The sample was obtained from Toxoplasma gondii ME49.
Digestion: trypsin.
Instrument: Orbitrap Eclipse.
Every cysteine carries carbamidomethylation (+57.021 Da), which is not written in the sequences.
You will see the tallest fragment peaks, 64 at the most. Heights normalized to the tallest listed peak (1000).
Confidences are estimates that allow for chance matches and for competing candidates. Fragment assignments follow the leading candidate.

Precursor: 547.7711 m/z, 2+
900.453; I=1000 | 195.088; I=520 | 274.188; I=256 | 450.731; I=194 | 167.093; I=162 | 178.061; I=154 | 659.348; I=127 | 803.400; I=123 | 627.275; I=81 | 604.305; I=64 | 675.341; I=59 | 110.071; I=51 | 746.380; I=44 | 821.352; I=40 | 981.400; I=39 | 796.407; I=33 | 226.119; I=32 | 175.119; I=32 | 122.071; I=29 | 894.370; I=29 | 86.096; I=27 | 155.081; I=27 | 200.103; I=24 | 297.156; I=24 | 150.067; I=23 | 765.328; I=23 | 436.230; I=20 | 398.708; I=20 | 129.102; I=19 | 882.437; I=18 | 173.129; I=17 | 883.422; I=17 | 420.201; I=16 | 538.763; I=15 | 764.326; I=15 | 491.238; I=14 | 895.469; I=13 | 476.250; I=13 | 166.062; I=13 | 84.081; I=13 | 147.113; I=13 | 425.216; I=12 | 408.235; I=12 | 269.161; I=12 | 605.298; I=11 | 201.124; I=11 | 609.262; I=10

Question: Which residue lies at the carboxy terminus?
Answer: That is arginine (R).

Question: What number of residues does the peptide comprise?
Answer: Its length is 12 residues.

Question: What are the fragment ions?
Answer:
- 175.119: y1 +R
- 274.188: y2 +V
- 476.250: y4 +SD
- 604.305: y6 +GA
- 675.341: y7 +A
- 746.380: y8 +A
- 803.400: y9 +G
- 900.453: y10 +P
- 450.731: y10^2
- 195.088: b2 +GH
- 420.201: b5 +PGA
- 491.238: b6 +A
- 821.352: b10
- 882.437: y10-18
- 883.422: y10-17
- 167.093: a2
- 538.763: prec-18^2
- 155.081: internal PG
- 200.103: internal GAA
- 226.119: internal PGA
- 297.156: internal PGAA
- 425.216: internal PGAAGA
- 110.071: imm H

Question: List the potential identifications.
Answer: GHPGAAGASDVR - 0.99

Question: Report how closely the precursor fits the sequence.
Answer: Theoretical m/z = 547.7705, thus error = +1.1 ppm.